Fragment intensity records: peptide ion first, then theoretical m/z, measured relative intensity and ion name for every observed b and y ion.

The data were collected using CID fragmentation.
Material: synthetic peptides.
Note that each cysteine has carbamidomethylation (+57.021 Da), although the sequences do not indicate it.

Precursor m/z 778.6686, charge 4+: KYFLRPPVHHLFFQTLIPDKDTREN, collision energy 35
260.1297	1 <y4^2>
262.1034	6 <y2>
269.1622	3 <b6^3>
292.1656	29 <b2>
293.1385	7 <y7^3>
301.5131	2 <b7^3>
363.1841	11 <y9^3>
380.2222	17 <b9^3>
381.6907	75 <y6^2>
400.8788	19 <y10^3>
403.2396	9 <b6^2>
418.2045	24 <y3>
439.2041	47 <y7^2>
439.2340	47 <b3>
463.6032	17 <b11^3>
487.7305	504 <y8^2>
501.3002	27 <b8^2>
519.2521	372 <y4>
526.2704	15 <y13^3>
544.2725	101 <y9^2>
552.3181	35 <b4>
561.6488	73 <b13^3>
569.8297	143 <b9^2>
575.2932	12 <y14^3>
604.3350	129 <b14^3>
612.9879	59 <y15^3>
634.2791	140 <y5>
638.0175	317 <b15^3>
638.3591	317 <b10^2>
658.6742	285 <y16^3>
675.7122	147 <b16^3>
694.9011	296 <b11^2>
704.3605	164 <y17^3>
708.4191	145 <b5>
713.4069	281 <b17^3>
715.3677	62 <y12^2>
762.3741	231 <y6>
768.4354	177 <b12^2>
769.7342	489 <y19^3>
784.1002	5 <b19^3>
788.9019	71 <y13^2>
802.0851	122 <y20^3>
805.4719	31 <b6>
841.9695	74 <b13^2>
854.1188	103 <y21^3>
862.4361	248 <y14^2>
865.1408	575 <b21^3>
877.4010	75 <y7>
891.8135	166 <y22^3>
898.8234	91 <b22^3>
902.5247	54 <b7>
905.9988	81 <b14^2>
918.9781	153 <y15^2>
950.8571	40 <b23^3>
956.5226	257 <b15^2>
974.4537	1000 <y8>
987.5076	164 <y16^2>
993.8713	69 <b24^3>
1001.5931	95 <b8>
1013.0647	656 <b16^2>
1056.0371	127 <y17^2>
1069.6067	849 <b17^2>
1087.5378	100 <y9>
1138.6520	90 <b9>
1175.6466	88 <b19^2>
1200.6219	41 <y10>
1202.6240	40 <y20^2>
1239.6941	5 <b20^2>
1280.6746	14 <y21^2>
1301.6696	24 <y11>
1388.7950	2 <b11>
1425.7820	2 <b23^2>
1429.7281	8 <y12>
1492.2825	2 <y24^2>
1535.8634	2 <b12>
1576.7965	2 <y13>

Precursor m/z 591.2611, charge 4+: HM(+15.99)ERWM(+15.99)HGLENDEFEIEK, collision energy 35
190.7533	1 <b4^3>
195.1234	3 <y3^2>
252.7797	5 <b5^3>
276.1554	37 <y2>
285.1016	14 <b2>
285.6263	14 <b4^2>
333.1789	67 <y5^2>
347.4778	26 <b7^3>
366.4850	44 <b8^3>
389.2395	109 <y3>
397.7002	16 <y6^2>
404.1797	99 <b9^3>
414.1442	8 <b3>
447.1939	153 <b10^3>
452.1837	13 <b6^2>
455.2137	42 <y7^2>
485.2082	349 <b11^3>
487.2282	10 <y12^3>
512.2351	59 <y8^2>
518.2820	297 <y4>
520.7131	190 <b7^2>
523.5505	1000 <b12^3>
536.2400	21 <y13^3>
549.2238	65 <b8^2>
566.5647	940 <b13^3>
570.2453	50 <b4>
605.7659	120 <b9^2>
615.5875	63 <b14^3>
633.2985	6 <y10^2>
658.6017	129 <b15^3>
661.8091	28 <y11^2>
665.3505	654 <y5>
670.2872	233 <b10^2>
693.3143	12 <y16^3>
696.2964	26 <b16^3>
727.3086	136 <b11^2>
730.3386	15 <y12^2>
756.3246	14 <b5>
784.8221	170 <b12^2>
794.3931	199 <y6>
803.8563	7 <y13^2>
849.3434	191 <b13^2>
903.3600	5 <b6>
909.4200	120 <y7>
922.8776	15 <b14^2>
974.9465	75 <y15^2>
987.3989	67 <b15^2>
1023.4630	68 <y8>
1040.4189	3 <b7>
1043.9409	4 <b16^2>
1152.5055	15 <y9>

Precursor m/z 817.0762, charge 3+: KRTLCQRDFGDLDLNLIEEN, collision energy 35
262.1034	11 <y2>
285.2033	1 <b2>
386.2510	1 <b3>
391.1460	28 <y3>
394.2158	1 <b6^2>
472.2664	6 <b7^2>
499.3351	2 <b4>
504.2300	25 <y4>
529.7798	42 <b8^2>
603.3140	12 <b9^2>
617.3141	19 <y5>
631.8248	10 <b10^2>
659.3657	3 <b5>
689.3383	172 <b11^2>
731.3570	33 <y6>
745.8802	64 <b12^2>
787.4243	8 <b6>
803.3937	164 <b13^2>
831.9021	1 <y14^2>
844.4411	22 <y7>
859.9358	128 <b14^2>
916.9572	208 <b15^2>
959.4680	54 <y8>
973.4993	529 <b16^2>
975.9467	11 <y16^2>
1030.0413	1000 <b17^2>
1032.4888	17 <y17^2>
1058.5524	8 <b8>
1072.5521	24 <y9>
1083.0126	5 <y18^2>
1094.5626	587 <b18^2>
1159.0839	278 <b19^2>
1161.0631	34 <y19^2>
1187.5790	1 <y10>
1205.6207	1 <b9>
1244.6005	1 <y11>
1262.6422	1 <b10>
1377.6692	2 <b11>
1391.6689	11 <y12>
1490.7533	1 <b12>
1506.6958	1 <y13>

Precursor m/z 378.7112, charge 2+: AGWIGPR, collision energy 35
129.0659	20 <b2>
175.1190	8 <y1>
221.6423	1 <y4^2>
272.1717	102 <y2>
314.6819	929 <y5^2>
315.1452	929 <b3>
329.1932	1000 <y3>
343.1927	24 <y6^2>
428.2292	483 <b4>
442.2773	457 <y4>
485.2507	73 <b5>
582.3035	4 <b6>
628.3566	52 <y5>
685.3780	25 <y6>

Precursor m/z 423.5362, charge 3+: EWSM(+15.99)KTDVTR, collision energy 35
175.1190	35 <y1>
188.1212	103 <y3^2>
245.6346	89 <y4^2>
276.1666	372 <y2>
296.1585	113 <y5^2>
316.1292	34 <b2>
339.6494	14 <b5^2>
360.2060	526 <y6^2>
375.2350	641 <y3>
403.1612	193 <b3>
433.7237	255 <y7^2>
447.6867	13 <b7^2>
477.2397	1000 <y8^2>
490.2620	726 <y4>
497.2209	12 <b8^2>
547.7448	12 <b9^2>
570.2793	24 <y9^2>
591.3097	83 <y5>
678.2916	6 <b5>
719.4046	3 <y6>
779.3392	4 <b6>
894.3662	1 <b7>

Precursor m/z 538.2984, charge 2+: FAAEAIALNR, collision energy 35
175.1190	25 <y1>
219.1128	226 <b2>
289.1619	233 <y2>
290.1499	155 <b3>
329.2057	2 <y6^2>
393.7271	4 <y7^2>
402.2459	457 <y3>
419.1925	204 <b4>
429.2456	81 <y8^2>
464.7642	9 <y9^2>
473.2831	1000 <y4>
490.2296	288 <b5>
586.3671	666 <y5>
603.3137	429 <b6>
657.4042	536 <y6>
674.3508	270 <b7>
786.4468	241 <y7>
787.4349	241 <b8>
857.4839	477 <y8>
901.4778	27 <b9>
928.5211	30 <y9>

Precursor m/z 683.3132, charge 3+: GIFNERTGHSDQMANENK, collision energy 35
261.1557	177 <y2>
288.1428	3 <y5^2>
318.1812	25 <b3>
353.6631	7 <y6^2>
359.1876	10 <b6^2>
390.1983	23 <y3>
432.2242	15 <b4>
438.2221	6 <b8^2>
475.2058	11 <y8^2>
504.2412	90 <y4>
506.7516	417 <b9^2>
518.7219	28 <y9^2>
550.2676	211 <b10^2>
561.2667	49 <b5>
575.2784	239 <y5>
587.2513	116 <y10^2>
607.7811	320 <b11^2>
666.2859	162 <y12^2>
671.8104	623 <b12^2>
706.3188	195 <y6>
717.3679	72 <b6>
737.3306	265 <b13^2>
744.3364	238 <y13^2>
772.8492	279 <b14^2>
808.8577	209 <y14^2>
818.4155	94 <b7>
829.8706	237 <b15^2>
834.3774	270 <y7>
865.8792	644 <y15^2>
875.4370	150 <b8>
894.3919	1000 <b16^2>
949.4044	178 <y8>
995.9554	12 <y17^2>
1012.4959	110 <b9>
1036.4364	375 <y9>
1099.5280	17 <b10>
1173.4954	18 <y10>
1214.5549	43 <b11>
1230.5167	5 <y11>
1331.5645	11 <y12>
1342.6134	10 <b12>
1473.6539	4 <b13>
1544.6910	5 <b14>